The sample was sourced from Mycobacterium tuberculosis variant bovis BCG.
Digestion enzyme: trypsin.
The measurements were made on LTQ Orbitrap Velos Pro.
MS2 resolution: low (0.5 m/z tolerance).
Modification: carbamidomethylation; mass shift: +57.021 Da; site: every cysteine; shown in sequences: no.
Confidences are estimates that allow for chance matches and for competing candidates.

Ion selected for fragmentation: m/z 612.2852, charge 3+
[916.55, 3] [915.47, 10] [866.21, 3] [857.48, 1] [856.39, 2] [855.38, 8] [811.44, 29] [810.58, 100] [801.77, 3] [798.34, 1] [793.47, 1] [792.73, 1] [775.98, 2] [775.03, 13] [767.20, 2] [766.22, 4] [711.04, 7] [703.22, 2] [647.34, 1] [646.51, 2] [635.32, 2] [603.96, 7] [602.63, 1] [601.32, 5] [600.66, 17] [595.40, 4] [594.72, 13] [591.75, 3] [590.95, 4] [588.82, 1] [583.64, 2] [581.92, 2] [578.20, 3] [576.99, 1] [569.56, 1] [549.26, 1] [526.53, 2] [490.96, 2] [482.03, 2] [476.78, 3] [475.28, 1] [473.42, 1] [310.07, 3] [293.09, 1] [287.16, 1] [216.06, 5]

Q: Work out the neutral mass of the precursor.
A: 1833.834 Da, obtained as 3 × (m/z − 1.00728).

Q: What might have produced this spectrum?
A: SQAQEEHGLGYCNITK [firm, 99%]

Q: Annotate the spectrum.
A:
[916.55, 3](unknown) [915.47, 10](unknown) [866.21, 3](unknown) [857.48, 1](unknown) [856.39, 2](y7 iso1) [855.38, 8](y7) [811.44, 29](unknown) [810.58, 100](y14^2) [801.77, 3](unknown) [798.34, 1](unknown) [793.47, 1](unknown) [792.73, 1](unknown) [775.98, 2](unknown) [775.03, 13](y13^2) [767.20, 2](unknown) [766.22, 4](unknown) [711.04, 7](y12^2) [703.22, 2](unknown) [647.34, 1](unknown) [646.51, 2](y11^2) [635.32, 2](y5) [603.96, 7](unknown) [602.63, 1](unknown) [601.32, 5](unknown) [600.66, 17](b11^2) [595.40, 4](unknown) [594.72, 13](unknown) [591.75, 3](unknown) [590.95, 4](unknown) [588.82, 1](unknown) [583.64, 2](unknown) [581.92, 2](unknown) [578.20, 3](unknown) [576.99, 1](unknown) [569.56, 1](unknown) [549.26, 1](unknown) [526.53, 2](unknown) [490.96, 2](b9^2) [482.03, 2](unknown) [476.78, 3](unknown) [475.28, 1](unknown) [473.42, 1](unknown) [310.07, 3](unknown) [293.09, 1](unknown) [287.16, 1](unknown) [216.06, 5](b2)

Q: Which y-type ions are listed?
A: y5, y7, y11, y12, y13 and y14.

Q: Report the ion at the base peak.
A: It is y14^2 at m/z 810.58: the last 14 residues (AQEEHGLGYCNITK), charge 2+.